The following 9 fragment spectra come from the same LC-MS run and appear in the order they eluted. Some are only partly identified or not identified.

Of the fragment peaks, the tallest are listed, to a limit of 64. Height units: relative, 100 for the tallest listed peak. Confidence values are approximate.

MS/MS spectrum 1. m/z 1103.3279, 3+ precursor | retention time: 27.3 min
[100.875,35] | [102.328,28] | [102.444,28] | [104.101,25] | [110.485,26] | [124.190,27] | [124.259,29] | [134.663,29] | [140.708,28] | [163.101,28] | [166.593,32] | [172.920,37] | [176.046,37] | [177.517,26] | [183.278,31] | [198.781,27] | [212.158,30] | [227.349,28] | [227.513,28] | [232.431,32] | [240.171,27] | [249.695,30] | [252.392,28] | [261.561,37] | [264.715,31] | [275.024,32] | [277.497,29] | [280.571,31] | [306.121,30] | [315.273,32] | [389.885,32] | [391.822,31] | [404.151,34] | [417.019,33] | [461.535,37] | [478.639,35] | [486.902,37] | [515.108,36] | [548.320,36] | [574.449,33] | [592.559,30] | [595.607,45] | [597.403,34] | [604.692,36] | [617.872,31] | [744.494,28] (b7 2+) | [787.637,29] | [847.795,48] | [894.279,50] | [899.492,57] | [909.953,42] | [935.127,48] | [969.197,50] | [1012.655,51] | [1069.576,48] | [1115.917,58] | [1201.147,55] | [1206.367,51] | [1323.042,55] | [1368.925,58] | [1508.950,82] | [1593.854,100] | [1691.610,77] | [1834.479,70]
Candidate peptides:
1. (tmt)-LYAK(tmt)VK(tmt)PLLNIARQEEEM(ox)TK(tmt) picked at isotope +1 [55%]

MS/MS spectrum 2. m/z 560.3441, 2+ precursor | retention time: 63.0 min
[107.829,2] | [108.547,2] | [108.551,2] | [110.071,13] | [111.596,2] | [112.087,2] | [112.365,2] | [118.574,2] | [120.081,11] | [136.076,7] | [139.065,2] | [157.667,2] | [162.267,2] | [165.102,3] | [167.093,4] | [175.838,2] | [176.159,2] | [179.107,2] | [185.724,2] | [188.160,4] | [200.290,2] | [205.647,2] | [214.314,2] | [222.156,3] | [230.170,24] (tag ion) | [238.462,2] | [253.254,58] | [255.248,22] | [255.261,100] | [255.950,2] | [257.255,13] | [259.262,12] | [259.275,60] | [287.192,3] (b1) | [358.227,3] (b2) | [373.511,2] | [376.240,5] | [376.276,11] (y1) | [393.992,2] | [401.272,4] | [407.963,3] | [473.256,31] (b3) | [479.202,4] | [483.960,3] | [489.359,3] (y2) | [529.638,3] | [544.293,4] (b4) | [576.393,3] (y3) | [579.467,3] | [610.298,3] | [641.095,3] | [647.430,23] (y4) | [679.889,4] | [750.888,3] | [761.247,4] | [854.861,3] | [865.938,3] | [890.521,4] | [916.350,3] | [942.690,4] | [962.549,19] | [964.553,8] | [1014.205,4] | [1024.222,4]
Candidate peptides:
1. (tmt)-GADASLK(tmt) [75%]

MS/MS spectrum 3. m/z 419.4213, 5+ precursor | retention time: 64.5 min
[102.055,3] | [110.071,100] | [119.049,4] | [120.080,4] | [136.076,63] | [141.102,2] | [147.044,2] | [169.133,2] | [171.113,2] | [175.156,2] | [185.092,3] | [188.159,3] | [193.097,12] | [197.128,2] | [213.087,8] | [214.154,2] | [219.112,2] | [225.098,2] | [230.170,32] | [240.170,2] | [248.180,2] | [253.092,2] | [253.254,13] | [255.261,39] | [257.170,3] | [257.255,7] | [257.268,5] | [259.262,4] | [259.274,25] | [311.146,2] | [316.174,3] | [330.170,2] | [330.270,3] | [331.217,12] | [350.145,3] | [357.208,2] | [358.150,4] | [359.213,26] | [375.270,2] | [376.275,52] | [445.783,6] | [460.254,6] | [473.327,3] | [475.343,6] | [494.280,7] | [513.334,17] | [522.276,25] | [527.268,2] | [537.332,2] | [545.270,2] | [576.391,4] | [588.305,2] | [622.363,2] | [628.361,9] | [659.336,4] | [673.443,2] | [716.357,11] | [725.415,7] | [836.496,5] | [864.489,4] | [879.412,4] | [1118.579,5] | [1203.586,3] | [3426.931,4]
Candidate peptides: no reliable match

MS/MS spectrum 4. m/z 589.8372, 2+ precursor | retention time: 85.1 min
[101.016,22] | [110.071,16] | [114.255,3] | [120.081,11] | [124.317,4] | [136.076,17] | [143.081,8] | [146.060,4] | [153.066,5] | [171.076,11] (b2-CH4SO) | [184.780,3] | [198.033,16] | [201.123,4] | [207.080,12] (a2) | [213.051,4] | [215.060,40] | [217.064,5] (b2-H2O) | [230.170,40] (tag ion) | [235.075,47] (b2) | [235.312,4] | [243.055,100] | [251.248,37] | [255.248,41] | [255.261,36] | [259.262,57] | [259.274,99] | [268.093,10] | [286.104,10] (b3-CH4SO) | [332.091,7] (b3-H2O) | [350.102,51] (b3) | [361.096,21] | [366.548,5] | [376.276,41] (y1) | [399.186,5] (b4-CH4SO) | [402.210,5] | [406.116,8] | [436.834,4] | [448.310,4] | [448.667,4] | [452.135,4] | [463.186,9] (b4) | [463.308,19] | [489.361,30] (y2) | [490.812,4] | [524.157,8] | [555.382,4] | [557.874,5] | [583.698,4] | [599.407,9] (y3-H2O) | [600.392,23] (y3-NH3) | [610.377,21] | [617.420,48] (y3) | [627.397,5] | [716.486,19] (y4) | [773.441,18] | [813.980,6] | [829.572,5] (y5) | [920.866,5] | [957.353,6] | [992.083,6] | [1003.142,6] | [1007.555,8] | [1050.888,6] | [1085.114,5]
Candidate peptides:
1. M(ox)SDLVQLK(tmt) [99%]
Formula: C48[13C]4H92N11[15N]O16S | Calculated monoisotopic mass: 1177.6580 Da

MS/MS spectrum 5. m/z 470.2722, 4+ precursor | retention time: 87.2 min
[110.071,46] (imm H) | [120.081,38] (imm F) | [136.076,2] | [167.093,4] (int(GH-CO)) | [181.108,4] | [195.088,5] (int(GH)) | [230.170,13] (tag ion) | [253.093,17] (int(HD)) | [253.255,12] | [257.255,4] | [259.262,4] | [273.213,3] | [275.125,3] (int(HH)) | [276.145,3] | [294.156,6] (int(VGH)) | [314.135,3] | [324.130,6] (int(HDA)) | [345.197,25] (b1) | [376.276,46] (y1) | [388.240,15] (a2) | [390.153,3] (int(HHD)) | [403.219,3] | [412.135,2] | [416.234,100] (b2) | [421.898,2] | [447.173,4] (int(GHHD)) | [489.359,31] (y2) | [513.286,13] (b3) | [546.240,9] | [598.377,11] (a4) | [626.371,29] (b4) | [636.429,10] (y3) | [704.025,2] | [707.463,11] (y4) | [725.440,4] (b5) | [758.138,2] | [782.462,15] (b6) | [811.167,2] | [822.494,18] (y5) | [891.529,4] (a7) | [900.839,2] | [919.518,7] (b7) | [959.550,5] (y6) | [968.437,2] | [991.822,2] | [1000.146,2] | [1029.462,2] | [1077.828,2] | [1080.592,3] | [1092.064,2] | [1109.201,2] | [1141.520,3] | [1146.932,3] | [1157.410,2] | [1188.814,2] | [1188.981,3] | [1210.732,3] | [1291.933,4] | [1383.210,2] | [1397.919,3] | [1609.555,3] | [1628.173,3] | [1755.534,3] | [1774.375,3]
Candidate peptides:
1. (tmt)-DAPIVGHHDAFLK(tmt) [99%]
Formula: C81[13C]8H138N20[15N]2O22 | Calculated monoisotopic mass: 1877.0565 Da

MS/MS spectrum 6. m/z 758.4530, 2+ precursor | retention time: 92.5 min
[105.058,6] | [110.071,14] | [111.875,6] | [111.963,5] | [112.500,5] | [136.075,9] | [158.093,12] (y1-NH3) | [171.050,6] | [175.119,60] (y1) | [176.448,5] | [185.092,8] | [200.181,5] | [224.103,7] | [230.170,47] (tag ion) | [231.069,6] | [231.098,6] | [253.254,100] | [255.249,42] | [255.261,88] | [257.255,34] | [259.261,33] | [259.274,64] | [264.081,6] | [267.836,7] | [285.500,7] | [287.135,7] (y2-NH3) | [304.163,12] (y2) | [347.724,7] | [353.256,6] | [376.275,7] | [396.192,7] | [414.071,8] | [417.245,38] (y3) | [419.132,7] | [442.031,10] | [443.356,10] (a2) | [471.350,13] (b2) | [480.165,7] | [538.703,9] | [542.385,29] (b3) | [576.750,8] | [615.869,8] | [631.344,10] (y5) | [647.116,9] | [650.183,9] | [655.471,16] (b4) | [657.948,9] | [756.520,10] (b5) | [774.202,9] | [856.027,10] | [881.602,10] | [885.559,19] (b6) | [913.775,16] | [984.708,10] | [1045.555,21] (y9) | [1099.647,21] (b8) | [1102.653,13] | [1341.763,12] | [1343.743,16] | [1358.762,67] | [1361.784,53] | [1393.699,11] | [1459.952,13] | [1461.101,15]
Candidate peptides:
1. K(tmt)LAITEVDLER [75%]
2. (tmt)-KLAITEVDLER [20%]

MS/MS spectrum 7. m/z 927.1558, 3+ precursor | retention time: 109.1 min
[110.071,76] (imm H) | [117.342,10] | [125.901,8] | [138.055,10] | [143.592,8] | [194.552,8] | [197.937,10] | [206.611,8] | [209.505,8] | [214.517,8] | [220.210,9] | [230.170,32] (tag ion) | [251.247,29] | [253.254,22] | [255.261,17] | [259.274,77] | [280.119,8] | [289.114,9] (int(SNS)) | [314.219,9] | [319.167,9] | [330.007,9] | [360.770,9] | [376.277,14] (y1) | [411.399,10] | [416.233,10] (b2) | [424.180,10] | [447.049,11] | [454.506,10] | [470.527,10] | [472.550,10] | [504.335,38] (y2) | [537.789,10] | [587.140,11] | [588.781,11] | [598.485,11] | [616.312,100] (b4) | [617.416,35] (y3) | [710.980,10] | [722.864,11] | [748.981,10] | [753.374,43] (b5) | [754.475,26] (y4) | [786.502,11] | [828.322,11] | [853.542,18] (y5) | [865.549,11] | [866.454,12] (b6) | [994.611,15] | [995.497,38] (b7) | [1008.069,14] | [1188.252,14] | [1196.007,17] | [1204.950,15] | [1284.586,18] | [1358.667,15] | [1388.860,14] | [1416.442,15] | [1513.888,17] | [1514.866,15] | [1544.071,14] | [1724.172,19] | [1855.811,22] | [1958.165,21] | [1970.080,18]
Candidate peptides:
1. (tmt)-ADAEHLELGC(cam)ASNSEIVHLQK(tmt) [99%]
Formula: C113[13C]8H197N31[15N]2O39S | Calculated monoisotopic mass: 2778.4376 Da

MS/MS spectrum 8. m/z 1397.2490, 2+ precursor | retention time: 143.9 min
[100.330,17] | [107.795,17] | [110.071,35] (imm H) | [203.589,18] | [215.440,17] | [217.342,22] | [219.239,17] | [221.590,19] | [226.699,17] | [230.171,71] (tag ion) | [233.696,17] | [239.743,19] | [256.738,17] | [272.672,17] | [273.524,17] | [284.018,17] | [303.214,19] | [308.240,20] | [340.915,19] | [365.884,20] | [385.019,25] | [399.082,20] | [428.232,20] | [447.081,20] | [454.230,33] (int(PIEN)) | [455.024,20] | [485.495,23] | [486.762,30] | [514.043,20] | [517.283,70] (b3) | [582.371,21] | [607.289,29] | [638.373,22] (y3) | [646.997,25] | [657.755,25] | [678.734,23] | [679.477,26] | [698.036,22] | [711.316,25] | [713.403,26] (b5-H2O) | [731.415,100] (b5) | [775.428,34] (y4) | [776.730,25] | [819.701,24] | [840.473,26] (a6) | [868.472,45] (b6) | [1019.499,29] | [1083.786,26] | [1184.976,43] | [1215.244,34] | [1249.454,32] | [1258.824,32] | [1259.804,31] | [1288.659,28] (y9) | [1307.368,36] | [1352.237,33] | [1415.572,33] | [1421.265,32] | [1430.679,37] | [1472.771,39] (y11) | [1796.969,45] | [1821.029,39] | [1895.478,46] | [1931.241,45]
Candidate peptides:
1. (tmt)-SAELTHPIENIAAEEIAHFDK(tmt) [80%]

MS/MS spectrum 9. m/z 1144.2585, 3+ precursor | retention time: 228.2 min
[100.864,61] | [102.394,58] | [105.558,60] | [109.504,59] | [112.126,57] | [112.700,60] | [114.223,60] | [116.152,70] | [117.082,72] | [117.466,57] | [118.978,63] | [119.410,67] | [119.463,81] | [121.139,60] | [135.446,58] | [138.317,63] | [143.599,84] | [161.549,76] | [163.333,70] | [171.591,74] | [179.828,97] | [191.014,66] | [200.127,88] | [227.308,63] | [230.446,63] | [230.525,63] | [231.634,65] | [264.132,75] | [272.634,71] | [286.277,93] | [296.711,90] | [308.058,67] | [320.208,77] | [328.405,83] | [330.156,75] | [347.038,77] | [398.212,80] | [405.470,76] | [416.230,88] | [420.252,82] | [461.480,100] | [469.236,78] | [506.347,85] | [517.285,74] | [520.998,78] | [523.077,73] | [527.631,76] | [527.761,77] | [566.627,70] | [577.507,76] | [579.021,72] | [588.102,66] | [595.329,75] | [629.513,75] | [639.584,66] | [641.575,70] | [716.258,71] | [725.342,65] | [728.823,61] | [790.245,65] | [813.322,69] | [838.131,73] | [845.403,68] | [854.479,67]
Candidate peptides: unassigned

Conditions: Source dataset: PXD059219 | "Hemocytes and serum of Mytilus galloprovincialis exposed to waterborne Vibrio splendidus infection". Source organism: Mytilus galloprovincialis. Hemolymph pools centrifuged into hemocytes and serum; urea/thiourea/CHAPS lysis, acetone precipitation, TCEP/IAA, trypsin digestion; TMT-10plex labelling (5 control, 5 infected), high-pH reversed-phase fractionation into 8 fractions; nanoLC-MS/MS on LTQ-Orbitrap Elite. Protease for the digest: trypsin. MS used: LTQ Orbitrap Elite.